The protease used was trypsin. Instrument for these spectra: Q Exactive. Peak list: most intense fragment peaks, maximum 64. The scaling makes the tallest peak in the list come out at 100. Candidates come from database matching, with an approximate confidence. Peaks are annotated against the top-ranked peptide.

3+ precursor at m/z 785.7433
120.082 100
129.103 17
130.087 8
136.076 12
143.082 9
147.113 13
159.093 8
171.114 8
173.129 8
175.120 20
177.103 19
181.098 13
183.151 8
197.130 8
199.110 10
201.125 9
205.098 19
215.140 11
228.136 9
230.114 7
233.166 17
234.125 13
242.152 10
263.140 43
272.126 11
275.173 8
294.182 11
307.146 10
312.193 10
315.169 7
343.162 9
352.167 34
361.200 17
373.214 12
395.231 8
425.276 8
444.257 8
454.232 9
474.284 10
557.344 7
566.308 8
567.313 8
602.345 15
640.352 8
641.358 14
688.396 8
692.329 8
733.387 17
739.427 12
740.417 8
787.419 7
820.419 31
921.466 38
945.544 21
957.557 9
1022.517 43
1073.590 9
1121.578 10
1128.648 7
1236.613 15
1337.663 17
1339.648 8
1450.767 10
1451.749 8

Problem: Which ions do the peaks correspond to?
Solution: 175.12 [y1 +R] | 361.20 [y2 +W] | 474.28 [y3 +I] | 602.35 [y4 +Q] | 733.39 [y5 +M] | 820.42 [y6 +S] | 921.47 [y7 +T] | 1022.52 [y8 +T] | 1121.58 [y9 +V] | 1236.61 [y10 +D] | 1337.66 [y11 +T] | 205.10 [b2 +GF] | 352.17 [b3 +F] | 177.10 [a2] | 171.11 [internal-PT-CO] | 173.13 [internal-VT-CO] | 181.10 [internal-PT-H2O] | 197.13 [internal-TI-H2O] | 199.11 [internal-PT] | 201.13 [internal-VT] | 215.14 [internal-TI] | 242.15 [internal-QI] | 294.18 [internal-PTI-H2O] | 312.19 [internal-PTI] | 425.28 [internal-PTII] | 641.36 [internal-PTIITD] | 120.08 [imm F] | 159.09 [imm W]

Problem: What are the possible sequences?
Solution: GFFIEPTIITDVTTSMQIWR
Match probability: 99%
Other contenders: -